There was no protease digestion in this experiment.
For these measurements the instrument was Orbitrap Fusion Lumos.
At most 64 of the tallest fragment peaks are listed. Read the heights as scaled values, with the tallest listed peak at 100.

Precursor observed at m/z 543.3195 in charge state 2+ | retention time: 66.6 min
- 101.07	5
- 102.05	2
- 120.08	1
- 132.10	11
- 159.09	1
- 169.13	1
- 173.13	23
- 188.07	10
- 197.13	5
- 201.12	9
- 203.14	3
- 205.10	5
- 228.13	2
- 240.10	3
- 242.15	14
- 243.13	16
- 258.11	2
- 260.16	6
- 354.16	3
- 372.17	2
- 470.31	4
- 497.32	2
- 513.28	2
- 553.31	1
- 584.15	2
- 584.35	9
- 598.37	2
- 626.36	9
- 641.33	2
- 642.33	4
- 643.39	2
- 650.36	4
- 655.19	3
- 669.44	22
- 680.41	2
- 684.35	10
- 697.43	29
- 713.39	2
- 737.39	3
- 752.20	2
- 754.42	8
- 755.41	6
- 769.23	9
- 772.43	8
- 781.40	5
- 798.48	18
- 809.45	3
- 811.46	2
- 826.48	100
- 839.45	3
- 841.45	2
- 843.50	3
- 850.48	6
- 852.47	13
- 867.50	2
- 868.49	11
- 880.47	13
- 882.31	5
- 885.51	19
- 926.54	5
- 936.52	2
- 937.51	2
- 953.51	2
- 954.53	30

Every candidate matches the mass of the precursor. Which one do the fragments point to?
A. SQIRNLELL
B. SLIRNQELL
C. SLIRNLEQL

Selected: C, SLIRNLEQL.

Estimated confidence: 0.99
What each peak is: 132.10 [y1], 260.16 [y2], 772.43 [y6], 885.51 [y7], 201.12 [b2], 470.31 [b4], 584.35 [b5], 697.43 [b6], 826.48 [b7], 954.53 [b8], 242.15 [y2-18], 243.13 [y2-17], 372.17 [y3-17], 754.42 [y6-18], 755.41 [y6-17], 867.50 [y7-18], 868.49 [y7-17], 680.41 [b6-17], 809.45 [b7-17], 936.52 [b8-18], 937.51 [b8-17], 173.13 [a2], 669.44 [a6], 798.48 [a7], 926.54 [a8], 228.13 [internal NL], 240.10 [internal EQ-18], 258.11 [internal EQ], 497.32 [internal LIRN], 513.28 [internal RNLE], 101.07 [immonium Q], 102.05 [immonium E]